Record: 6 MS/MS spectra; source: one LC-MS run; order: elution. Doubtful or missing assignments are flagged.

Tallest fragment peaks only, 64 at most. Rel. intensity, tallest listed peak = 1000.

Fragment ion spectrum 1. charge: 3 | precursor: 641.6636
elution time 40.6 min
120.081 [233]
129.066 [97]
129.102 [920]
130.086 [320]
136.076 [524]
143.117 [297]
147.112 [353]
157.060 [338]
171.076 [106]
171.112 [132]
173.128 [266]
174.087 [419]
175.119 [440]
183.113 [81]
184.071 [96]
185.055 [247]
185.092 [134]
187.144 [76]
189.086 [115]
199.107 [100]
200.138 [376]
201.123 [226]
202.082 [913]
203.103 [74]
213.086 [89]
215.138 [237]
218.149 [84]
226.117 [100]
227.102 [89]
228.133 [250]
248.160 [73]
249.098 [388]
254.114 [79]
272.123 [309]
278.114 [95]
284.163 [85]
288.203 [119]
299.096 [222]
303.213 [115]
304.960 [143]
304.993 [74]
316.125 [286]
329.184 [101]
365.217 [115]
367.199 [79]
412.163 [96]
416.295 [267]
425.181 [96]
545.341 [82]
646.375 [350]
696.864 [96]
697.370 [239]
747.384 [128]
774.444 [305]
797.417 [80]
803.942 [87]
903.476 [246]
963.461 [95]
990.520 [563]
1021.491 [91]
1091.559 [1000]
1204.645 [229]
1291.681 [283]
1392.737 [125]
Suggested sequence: NSNLTTSITSEQTEIRK with an M+1 precursor
Estimated confidence: very high
Monoisotopic mass: 1920.9752 Da
Matched intensity: 68%
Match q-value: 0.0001
Protein match: Activating transcription factor 7-interacting protein 2 (Atf7ip2, Q3UL97)
Position in protein: 232-248
Residues whose order the peaks leave open: N1-S2
Assigned peaks: 1091.559 y9, 129.102 y1-H2O, 202.082 b2, 990.520 y8, 174.087 a2, 200.138 y3-NH3++, 147.112 y1, 646.375 y5, 130.086 y1-NH3, 774.444 y6, 316.125 b3, 1291.681 y11, 416.295 y3, 173.128 int(SI-CO), 228.133 int(NL), 185.055 b2-NH3, 903.476 y7, 697.370 y12++ 13C, 215.138 int(LT), 1204.645 y10, 201.123 int(SI), 299.096 b3-NH3, 185.092 int(TT-H2O), 747.384 y13++, 1392.737 y12, 189.086 int(TS), 303.213 y2, 171.076 int(TS-H2O), 184.071 b2-H2O, 696.864 y12++, 803.942 y14++, 545.341 y4, 183.113 int(SI-H2O), 187.144 int(LT-CO), 203.103 int(TT)

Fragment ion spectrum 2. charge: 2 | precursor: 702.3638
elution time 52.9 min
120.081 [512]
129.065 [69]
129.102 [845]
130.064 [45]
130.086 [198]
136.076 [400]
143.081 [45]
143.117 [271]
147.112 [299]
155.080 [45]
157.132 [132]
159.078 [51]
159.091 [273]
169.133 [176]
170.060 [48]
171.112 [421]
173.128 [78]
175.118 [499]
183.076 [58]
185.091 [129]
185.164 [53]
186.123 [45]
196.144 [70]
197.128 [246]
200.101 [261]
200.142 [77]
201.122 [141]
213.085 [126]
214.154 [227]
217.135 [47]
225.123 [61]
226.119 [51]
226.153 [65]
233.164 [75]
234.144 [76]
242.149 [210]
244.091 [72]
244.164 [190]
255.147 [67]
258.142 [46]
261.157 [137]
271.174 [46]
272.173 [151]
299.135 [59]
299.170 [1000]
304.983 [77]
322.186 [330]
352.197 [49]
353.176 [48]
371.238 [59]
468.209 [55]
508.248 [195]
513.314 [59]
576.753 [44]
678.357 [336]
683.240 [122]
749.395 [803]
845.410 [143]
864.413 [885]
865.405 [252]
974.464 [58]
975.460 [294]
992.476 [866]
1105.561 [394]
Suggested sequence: VAQIQN(deam)AGLGEFR
Estimated confidence: very high
Monoisotopic mass: 1402.7205 Da
Mass error: -5.3 ppm
Matched intensity: 58%
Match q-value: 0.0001
Residues whose order the peaks leave open: V1-A2, G8-L9, G10-E11
Assigned peaks: 299.170 b3, 864.413 y8, 992.476 y9, 749.395 y7, 120.081 immonium F, 175.118 y1, 171.112 b2, 1105.561 y10, 678.357 y6, 322.186 y2, 975.460 y9-NH3, 143.117 a2, 200.101 int(AQ), 214.154 int(QI-CO), 242.149 int(QI), 508.248 y4, 244.091 int(QN(deam)), 129.065 int(AG), 974.464 y9-H2O, 271.174 a3

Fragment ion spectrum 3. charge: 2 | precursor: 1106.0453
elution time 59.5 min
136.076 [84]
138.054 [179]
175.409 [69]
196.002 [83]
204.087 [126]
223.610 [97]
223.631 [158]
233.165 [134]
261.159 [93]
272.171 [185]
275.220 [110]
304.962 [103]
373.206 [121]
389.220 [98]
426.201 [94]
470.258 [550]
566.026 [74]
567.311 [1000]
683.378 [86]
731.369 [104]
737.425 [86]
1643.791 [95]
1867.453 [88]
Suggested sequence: FIQENVFSAANHN(deam)GLPPPEK with an M+1 precursor
Estimated confidence: moderate
Alternative assignments: FIQENVFSAAN(deam)HNGLPPPEK with an M+1 precursor [very low]
Protein match: Uridine 5'-monophosphate synthase (Umps, P13439)
Position in protein: 200-219
Assigned peaks (best match): 567.311 y5, 470.258 y4, 233.165 a2, 373.206 y3, 731.369 b6, 389.220 b3, 1643.791 b15, 261.159 b2, 737.425 y7

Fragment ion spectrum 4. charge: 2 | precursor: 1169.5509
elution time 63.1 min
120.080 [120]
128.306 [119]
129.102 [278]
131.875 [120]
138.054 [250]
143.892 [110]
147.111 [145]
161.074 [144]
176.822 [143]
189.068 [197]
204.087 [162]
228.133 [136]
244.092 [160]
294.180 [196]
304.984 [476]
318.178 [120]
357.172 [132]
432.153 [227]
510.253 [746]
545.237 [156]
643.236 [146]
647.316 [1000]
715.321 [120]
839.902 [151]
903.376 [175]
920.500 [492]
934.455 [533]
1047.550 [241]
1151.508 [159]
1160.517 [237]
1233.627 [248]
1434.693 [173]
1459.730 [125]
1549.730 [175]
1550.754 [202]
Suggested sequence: GMENLDKDNSSVLSSIHSEFK with an M+1 precursor
Estimated confidence: very high
Monoisotopic mass: 2336.0954 Da
Matched intensity: 67%
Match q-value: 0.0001
Protein match: Gene model 773, (NCBI) (Gm773, Q3TML4)
Position in protein: 173-193
Residues whose order the peaks leave open: G1-M2, E3-N4, D6-K7, N9-S10, S11-V12, S14-I16, S18-E19
Assigned peaks: 647.316 y5, 510.253 y4, 934.455 y8, 129.102 y1-H2O, 1233.627 y11, 1047.550 y9, 1160.517 precursor-NH3++, 432.153 b4, 189.068 b2, 294.180 y2, 1549.730 y14, 903.376 b8, 1434.693 y13, 244.092 int(EN), 545.237 b5, 643.236 b6-NH3, 147.111 y1, 161.074 a2, 228.133 int(NL), 357.172 int(ENL), 120.080 immonium F

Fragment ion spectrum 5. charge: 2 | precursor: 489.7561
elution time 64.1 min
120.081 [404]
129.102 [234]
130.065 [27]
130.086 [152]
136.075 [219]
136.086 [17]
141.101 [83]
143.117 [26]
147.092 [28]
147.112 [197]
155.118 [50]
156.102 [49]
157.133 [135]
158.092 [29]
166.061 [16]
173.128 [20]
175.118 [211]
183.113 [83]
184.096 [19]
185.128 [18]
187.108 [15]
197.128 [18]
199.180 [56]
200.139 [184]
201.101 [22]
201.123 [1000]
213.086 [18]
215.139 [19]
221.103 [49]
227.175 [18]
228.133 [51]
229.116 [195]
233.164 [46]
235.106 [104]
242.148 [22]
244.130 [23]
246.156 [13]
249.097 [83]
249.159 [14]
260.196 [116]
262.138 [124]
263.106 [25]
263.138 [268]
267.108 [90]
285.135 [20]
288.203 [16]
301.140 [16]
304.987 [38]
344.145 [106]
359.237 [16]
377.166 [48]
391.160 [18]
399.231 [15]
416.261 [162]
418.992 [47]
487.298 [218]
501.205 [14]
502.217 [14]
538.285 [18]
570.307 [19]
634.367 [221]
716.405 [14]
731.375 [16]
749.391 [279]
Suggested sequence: DLDFAGLAR with an M+1 precursor
Estimated confidence: very high
Monoisotopic mass: 976.4978 Da
Matched intensity: 52%
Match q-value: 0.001
Protein match: ATP-dependent RNA helicase DDX55 (Ddx55, Q6ZPL9)
Position in protein: 445-453
Residues whose order the peaks leave open: D1-L2
Assigned peaks: 201.123 a2, 120.081 immonium F, 749.391 y7, 634.367 y6, 487.298 y5, 175.118 y1, 229.116 b2, 416.261 y4, 157.133 int(LA-CO), 344.145 b3, 158.092 y1-NH3, 242.148 int(AGL), 185.128 int(LA), 391.160 int(DFAG), 731.375 y7-H2O, 359.237 y3, 399.231 y4-NH3, 246.156 y2

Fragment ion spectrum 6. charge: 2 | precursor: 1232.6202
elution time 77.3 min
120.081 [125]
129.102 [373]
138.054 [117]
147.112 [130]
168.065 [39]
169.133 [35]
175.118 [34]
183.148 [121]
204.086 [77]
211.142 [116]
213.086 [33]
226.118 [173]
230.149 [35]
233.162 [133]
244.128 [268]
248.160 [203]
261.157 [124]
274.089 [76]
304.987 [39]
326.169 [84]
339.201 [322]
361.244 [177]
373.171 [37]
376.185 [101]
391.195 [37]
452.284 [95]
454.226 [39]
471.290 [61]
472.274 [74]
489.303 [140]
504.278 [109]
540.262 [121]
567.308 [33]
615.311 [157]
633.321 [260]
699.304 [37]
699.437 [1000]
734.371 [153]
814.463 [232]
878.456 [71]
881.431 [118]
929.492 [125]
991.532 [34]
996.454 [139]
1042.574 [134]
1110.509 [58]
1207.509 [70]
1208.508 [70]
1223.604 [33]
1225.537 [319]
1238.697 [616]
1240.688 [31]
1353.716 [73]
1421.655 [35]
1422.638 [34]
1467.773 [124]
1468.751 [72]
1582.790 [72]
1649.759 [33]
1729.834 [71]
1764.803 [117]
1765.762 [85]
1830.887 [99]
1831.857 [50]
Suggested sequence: LFDKETFDNDPVLDDPLQITK with an M+1 precursor
Estimated confidence: high
Monoisotopic mass: 2462.2217 Da
Matched intensity: 87%
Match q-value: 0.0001
Protein match: TBC1 domain family member 8B (Tbc1d8b, A3KGB4)
Position in protein: 255-275
Residues whose order the peaks leave open: L1-F2, P11-V12, P16-L17
Assigned peaks: 699.437 y6, 1238.697 y11, 129.102 y1-H2O, 339.201 int(PLQ), 1225.537 b10, 244.128 int(DK), 633.321 b5, 814.463 y7, 248.160 y2, 361.244 y3, 615.311 b5-H2O, 734.371 b6, 489.303 y4, 996.454 b8, 1042.574 y9, 233.162 a2, 147.112 y1, 929.492 y8, 120.081 immonium F, 1467.773 y13, 261.157 b2, 540.262 int(PVLDD), 183.148 int(PL-CO), 881.431 b7, 1764.803 b15, 211.142 int(PL), 504.278 b4, 376.185 b3, 1830.887 y16, 452.284 int(PLQI), 326.169 int(DPL), 472.274 y4-NH3, 1353.716 y12, 1582.790 y14, 1729.834 y15, 1208.508 b10-NH3, 1207.509 b10-H2O, 471.290 y4-H2O, 1110.509 b9, 454.226 int(DPLQ), 373.171 int(DKE), 391.195 int(FDK), 230.149 y2-H2O, 1421.655 b12, 213.086 int(DP), 1223.604 precursor-NH3++, 1649.759 b14

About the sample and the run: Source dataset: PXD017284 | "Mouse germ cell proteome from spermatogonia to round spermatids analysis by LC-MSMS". The sample was obtained from Mus musculus. Conditions of this sample: material: male germ cells; fraction: fraction 2. Cleavage enzyme: trypsin. For these measurements the instrument was Q Exactive HF and fragmentation was done by HCD.